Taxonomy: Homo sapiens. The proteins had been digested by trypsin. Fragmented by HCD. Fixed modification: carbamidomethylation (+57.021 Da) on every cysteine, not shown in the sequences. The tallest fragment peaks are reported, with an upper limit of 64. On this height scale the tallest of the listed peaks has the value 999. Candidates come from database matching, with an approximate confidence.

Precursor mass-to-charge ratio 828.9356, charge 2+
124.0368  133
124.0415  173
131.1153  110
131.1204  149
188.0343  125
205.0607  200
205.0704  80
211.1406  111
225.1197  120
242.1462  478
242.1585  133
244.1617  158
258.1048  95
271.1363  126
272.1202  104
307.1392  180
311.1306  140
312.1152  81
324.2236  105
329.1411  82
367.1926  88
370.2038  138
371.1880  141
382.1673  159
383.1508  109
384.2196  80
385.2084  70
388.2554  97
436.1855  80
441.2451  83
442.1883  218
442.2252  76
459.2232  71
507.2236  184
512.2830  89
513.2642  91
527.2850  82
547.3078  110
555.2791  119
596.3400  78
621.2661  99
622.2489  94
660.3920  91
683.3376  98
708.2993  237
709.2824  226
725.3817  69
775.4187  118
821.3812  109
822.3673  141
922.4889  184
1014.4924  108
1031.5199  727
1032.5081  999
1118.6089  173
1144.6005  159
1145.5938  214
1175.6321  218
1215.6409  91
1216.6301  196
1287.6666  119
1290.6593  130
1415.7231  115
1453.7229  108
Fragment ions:
307.1392 y2
436.1855 y3
507.2236 y4
622.2489 y5
709.2824 y6
822.3673 y7
1032.5081 y9
1145.5938 y10
1216.6301 y11
1287.6666 y12
1415.7231 y13
242.1462 b2
370.2038 b3
441.2451 b4
512.2830 b5
459.2232 y8-H2O++
1014.4924 y9-H2O
225.1197 b2-NH3
First choice: LQQAALPLLSN(+0.98)AECK
P(correct): 95%
Alternative assignments: none found
Mods: deamidation on N11 | Elemental formula: C71H121N19O24S | Monoisotopic mass: 1655.8553 Da | Bonds covered: 11 of 14 | Measured neutral mass: 1655.857 Da | Residues the ladder does not order: L1-Q2, P7-L8, C14-K15